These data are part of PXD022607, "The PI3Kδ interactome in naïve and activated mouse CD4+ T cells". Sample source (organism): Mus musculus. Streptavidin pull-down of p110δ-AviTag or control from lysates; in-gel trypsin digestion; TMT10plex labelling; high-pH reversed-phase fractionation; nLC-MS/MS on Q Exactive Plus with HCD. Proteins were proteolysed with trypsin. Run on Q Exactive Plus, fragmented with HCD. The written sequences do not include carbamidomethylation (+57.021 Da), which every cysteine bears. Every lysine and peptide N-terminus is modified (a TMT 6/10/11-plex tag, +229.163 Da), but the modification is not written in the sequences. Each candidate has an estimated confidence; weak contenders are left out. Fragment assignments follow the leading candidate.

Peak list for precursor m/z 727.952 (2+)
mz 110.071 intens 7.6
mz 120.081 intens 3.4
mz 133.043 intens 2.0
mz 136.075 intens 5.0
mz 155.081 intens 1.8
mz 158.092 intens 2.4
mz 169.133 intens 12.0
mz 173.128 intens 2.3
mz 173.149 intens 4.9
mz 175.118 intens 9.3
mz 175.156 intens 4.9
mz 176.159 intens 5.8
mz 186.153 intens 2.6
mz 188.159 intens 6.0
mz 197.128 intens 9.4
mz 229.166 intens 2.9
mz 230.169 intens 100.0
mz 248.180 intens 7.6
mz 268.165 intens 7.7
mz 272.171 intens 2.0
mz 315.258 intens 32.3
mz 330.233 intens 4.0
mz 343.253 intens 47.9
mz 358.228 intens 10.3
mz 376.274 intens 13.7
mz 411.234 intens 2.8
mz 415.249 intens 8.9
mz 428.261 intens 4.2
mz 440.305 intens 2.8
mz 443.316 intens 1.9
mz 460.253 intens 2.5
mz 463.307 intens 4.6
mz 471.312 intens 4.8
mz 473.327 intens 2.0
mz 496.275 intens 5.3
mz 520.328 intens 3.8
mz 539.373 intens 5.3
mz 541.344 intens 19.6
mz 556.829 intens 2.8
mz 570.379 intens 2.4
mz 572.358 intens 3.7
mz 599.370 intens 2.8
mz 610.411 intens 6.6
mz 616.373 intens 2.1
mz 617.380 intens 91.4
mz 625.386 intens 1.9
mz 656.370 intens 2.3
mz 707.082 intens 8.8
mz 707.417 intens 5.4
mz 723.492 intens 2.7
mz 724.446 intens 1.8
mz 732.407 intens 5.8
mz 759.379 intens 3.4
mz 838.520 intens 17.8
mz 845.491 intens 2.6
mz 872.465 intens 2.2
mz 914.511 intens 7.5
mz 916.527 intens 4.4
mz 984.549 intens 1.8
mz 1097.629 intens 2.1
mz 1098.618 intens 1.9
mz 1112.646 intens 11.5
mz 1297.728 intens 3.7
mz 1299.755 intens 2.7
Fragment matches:
230.169 intact tag
617.380 y4
343.253 b1
315.258 a1
838.520 b6
376.274 y1
169.133 internal PV-CO
1112.646 y9
197.128 internal PV
268.165 internal PVA
610.411 b4
732.407 y5
539.373 b3
496.275 internal PVALD
463.307 y2
916.527 y7
520.328 y3
599.370 y4-H2O
440.305 b2
556.829 y9++
723.492 b5
845.491 y6
155.081 internal PG
Top hit: LPVALDPGSK (near certain, 99%)
Modified residues: only the fixed ones
Monoisotopic mass: 1453.8910 Da
Protein match: Dolichyl-diphosphooligosaccharide--protein glycosyltransferase subunit 1 (Rpn1, Q91YQ5)
Residues: 118-127
Neutral mass: 1453.889 Da